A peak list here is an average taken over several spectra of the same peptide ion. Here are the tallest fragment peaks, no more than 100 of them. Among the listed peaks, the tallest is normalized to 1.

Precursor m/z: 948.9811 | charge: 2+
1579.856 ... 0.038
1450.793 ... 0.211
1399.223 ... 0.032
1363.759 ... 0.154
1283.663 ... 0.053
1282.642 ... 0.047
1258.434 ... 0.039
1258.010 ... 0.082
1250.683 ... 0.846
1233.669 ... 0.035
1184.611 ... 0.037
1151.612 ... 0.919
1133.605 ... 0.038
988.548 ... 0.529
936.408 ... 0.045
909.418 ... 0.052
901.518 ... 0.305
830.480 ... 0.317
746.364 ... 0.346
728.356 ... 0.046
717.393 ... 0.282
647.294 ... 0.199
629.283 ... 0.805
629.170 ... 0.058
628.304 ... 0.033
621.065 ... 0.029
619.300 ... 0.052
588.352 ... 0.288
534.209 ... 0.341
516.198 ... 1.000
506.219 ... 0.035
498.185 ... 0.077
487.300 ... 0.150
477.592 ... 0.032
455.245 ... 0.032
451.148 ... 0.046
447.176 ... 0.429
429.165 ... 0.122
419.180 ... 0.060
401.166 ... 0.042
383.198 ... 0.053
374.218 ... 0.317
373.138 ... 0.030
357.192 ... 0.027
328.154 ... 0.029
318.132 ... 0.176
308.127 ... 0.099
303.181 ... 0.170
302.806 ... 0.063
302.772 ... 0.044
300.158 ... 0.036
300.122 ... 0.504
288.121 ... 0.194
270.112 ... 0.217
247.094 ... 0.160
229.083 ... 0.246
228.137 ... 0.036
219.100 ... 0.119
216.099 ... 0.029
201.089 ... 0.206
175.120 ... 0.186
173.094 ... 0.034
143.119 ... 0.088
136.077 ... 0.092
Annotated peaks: 175.120 y1 +R, 303.181 y2 +Q, 374.218 y3 +A, 487.300 y4 +L, 588.352 y5 +T, 717.393 y6 +E, 830.480 y7 +L, 901.518 y8 +A, 988.548 y9 +S, 1151.612 y10 +Y, 1250.683 y11 +V, 1363.759 y12 +I, 1450.793 y13 +S, 1579.856 y14 +E, 247.094 b2 +[Carboxymethyl]-ST, 318.132 b3 +A, 447.176 b4 +E, 534.209 b5 +S, 647.294 b6 +I, 746.364 b7 +V, 909.418 b8 +Y, 357.192 y3-NH3, 1133.605 y10-H2O, 1233.669 y11-NH3, 229.083 b2-H2O, 300.122 b3-H2O, 429.165 b4-H2O, 516.198 b5-H2O, 629.283 b6-H2O, 728.356 b7-H2O, 219.100 a2, 419.180 a4, 506.219 a5, 619.300 a6, 173.094 internal TA, 201.089 internal AE, 270.112 internal AES-H2O, 288.121 internal AES, 136.077 immonium Y
Plausible peptides: {"[Carboxymethyl]-STAESIVYSALETLAQR": "very high, 99%"}
Mods: carboxymethylation on the N-terminus
Theoretical neutral mass: 1895.9476 Da
Explained intensity: 90%
Bonds covered: 15 of 16
Protein match: Small ribosomal subunit protein uS7 (rpsG, P02359)
Residues: 37-53
Species: Escherichia coli

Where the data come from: The sample originates from Escherichia coli. Fragmentation: HCD.